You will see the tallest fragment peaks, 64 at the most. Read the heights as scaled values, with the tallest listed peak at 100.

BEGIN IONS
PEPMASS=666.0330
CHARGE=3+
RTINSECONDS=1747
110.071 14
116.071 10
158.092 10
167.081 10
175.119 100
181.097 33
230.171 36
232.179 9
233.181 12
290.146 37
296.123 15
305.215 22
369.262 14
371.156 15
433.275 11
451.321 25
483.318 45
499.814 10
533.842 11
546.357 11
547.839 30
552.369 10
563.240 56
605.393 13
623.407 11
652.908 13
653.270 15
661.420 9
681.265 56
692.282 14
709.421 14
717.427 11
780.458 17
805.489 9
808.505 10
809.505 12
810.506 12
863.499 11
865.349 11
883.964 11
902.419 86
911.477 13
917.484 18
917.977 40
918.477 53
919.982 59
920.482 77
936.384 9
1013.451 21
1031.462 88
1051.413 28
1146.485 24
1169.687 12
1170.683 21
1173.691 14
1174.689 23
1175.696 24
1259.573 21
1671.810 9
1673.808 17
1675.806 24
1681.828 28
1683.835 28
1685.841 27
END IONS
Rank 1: (+304.21)-K(+304.21)IDEPLEGSEDR (firm)
Modified residues: a TMTpro tag on the N-terminus and a TMTpro tag on K1
Formula: C73[13C]14H144N18[15N]4O30
Mass error: +0.1 ppm
Explained intensity: 41%
Backbone bonds with an ion: 8 of 11
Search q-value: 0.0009
Source protein: Heterogeneous nuclear ribonucleoprotein K (HNRNPK, P61978)
Species: Homo sapiens
Neutral mass: 1995.077 Da
Order taken from the database: P5-L6, G8-E10
Peak assignments: 175.12 y1, 1031.46 y9, 902.42 y8, 563.24 y5, 483.32 b3 2+, 290.15 y2, 547.84 b4 2+, 1146.49 y10, 1175.70 b5-NH3 iso1, 1174.69 b5-NH3, 305.22 tag ion, 1013.45 y9-H2O, 1259.57 y11, 369.26 b1 2+, 692.28 y6, 652.91 b6 2+, 717.43 b7 2+, 158.09 y1-NH3

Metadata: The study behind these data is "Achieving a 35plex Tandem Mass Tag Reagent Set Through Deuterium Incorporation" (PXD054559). The sample is from Homo sapiens. The sample: material: cells. Enzymatic digestion was performed using trypsin. MS/MS fragmentation: HCD.